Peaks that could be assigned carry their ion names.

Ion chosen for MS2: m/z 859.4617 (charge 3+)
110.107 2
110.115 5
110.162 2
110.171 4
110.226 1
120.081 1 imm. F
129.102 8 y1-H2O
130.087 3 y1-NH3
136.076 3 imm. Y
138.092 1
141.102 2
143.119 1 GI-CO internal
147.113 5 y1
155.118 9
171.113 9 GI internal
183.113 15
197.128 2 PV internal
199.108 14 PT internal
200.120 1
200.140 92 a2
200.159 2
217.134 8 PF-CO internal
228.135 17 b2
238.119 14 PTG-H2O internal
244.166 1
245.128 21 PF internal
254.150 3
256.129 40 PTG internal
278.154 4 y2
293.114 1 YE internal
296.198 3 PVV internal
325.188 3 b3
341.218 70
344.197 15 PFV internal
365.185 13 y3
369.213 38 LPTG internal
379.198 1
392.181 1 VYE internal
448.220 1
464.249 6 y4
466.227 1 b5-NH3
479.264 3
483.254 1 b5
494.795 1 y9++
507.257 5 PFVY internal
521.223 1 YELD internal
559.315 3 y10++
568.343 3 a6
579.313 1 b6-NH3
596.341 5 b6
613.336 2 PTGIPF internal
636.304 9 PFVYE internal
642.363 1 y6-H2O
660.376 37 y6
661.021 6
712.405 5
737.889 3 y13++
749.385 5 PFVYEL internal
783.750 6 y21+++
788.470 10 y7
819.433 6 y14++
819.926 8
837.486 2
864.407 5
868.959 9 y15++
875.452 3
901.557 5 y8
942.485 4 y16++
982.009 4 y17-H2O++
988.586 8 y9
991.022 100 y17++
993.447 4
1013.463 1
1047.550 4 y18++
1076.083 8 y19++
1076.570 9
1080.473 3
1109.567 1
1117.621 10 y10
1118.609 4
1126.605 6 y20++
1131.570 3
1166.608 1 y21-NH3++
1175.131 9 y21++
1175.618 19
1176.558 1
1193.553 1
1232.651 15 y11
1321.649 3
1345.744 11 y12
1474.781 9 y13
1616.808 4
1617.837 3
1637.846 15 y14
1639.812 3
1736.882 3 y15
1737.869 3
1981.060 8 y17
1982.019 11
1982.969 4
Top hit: NLPTGIPFVYELDESLKPVVSMK (0.99)
Molecular formula: C119H190N26O35S | Intensity explained: 74% | Backbone bonds with an ion: 20 of 22 | Protein's organism: Periplaneta americana | Precursor neutral mass: 2575.363 Da | Cleavage: one end was not made by the enzyme

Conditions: Sample organism: Periplaneta americana. Proteome of brain tissue from American cockroaches killed by exposure to a commercial pesticide (Laxman Rekha) was profiled to identify proteins expressed under pesticide stress. A single pooled brain lysate from treated insects was analysed. The sample: material: brain tissue; treatment: commercial pesticide (Laxman Rekha). The proteins underwent trypsin digestion. Note that the data were acquired on Q Exactive with HCD fragmentation.